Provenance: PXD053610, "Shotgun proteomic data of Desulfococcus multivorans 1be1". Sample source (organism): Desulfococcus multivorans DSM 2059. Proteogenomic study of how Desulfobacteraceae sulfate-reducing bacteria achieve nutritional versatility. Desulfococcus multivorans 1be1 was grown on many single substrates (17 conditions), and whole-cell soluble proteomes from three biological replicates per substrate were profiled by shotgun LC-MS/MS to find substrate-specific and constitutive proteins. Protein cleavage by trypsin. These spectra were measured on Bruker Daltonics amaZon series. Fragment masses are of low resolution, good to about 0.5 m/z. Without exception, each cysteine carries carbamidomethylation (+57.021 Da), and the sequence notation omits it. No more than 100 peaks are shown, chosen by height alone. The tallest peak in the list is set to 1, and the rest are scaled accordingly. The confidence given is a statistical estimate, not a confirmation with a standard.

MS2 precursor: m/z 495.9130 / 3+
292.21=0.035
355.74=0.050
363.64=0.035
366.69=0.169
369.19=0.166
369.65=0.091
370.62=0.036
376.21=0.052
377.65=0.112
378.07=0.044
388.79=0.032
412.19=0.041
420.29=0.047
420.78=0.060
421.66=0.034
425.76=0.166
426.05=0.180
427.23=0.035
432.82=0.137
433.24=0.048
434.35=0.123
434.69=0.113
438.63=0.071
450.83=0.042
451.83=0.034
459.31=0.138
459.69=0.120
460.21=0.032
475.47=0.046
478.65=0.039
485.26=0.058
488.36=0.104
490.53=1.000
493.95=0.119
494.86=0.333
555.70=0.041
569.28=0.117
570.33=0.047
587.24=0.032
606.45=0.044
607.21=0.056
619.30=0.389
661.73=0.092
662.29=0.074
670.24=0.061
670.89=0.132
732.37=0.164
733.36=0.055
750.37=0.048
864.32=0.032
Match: FQHGVGQLENTQK (confidence 99%)
Modified residues: none; Elemental formula: C64H100N20O21; Share of listed intensity explained: 26%; Bond coverage: 4 of 12; Source protein: Large ribosomal subunit protein uL29 (rpmC, S7T7Y1); Protein's organism: Desulfococcus multivorans; Precursor neutral mass: 1484.717 Da; Order taken from the database: F1-V5, G6-Q7, E9-N10, T11-K13
Ions assigned: 366.69 (y6++), 376.21 (y3+), 377.65 (b7++), 434.35 (b8++), 459.31 (y8++), 569.28 (b5+), 570.33 (b5+ iso1), 619.30 (y5+), 732.37 (y6+), 733.36 (y6+ iso1)